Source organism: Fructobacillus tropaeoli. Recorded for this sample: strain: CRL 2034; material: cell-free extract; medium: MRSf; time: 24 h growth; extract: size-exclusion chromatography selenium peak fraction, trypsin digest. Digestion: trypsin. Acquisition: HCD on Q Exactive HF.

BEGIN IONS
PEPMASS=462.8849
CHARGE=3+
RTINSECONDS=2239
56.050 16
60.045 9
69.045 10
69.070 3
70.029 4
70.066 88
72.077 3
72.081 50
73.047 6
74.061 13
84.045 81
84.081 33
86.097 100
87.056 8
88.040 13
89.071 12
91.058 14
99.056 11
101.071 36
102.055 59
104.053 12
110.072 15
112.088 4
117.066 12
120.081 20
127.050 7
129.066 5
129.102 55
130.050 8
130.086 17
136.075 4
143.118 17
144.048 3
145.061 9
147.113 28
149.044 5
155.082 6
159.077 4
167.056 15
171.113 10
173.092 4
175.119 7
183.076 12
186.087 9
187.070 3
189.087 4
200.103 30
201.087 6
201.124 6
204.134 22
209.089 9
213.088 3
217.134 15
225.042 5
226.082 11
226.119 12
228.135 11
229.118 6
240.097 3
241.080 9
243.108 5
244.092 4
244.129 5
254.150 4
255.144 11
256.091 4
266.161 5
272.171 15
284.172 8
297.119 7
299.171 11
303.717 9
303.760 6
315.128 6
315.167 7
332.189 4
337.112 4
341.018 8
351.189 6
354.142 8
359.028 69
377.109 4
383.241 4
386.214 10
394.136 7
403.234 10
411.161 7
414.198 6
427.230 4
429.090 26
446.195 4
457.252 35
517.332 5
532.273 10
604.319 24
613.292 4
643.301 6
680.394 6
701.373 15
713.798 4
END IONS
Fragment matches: 70.066 is imm P | 84.045 is imm E-H2O | 102.055 is a1+ | 101.071 is imm Q | 457.252 is y4+ | 604.319 is y5+ | 120.081 is imm F | 272.171 is y2+ | 701.373 is y6+ | 255.144 is y2-NH3+ | 226.082 is b2-H2O+ | 386.214 is y3+ | 354.142 is b3-H2O+ | 87.056 is imm N | 411.161 is b4-H2O+ | 297.119 is internal GQE-H2O | 175.119 is y1+ | 315.128 is internal GQE | 351.189 is y6++ | 244.092 is b2+ | 112.088 is imm R-NH3
Top hit: ENQGQEPFANPR (99%)
Chemical formula: C58H87N19O21 | Precursor mass error: +0.3 ppm | Matched intensity: 33% | Backbone bonds with an ion: 7 of 11 | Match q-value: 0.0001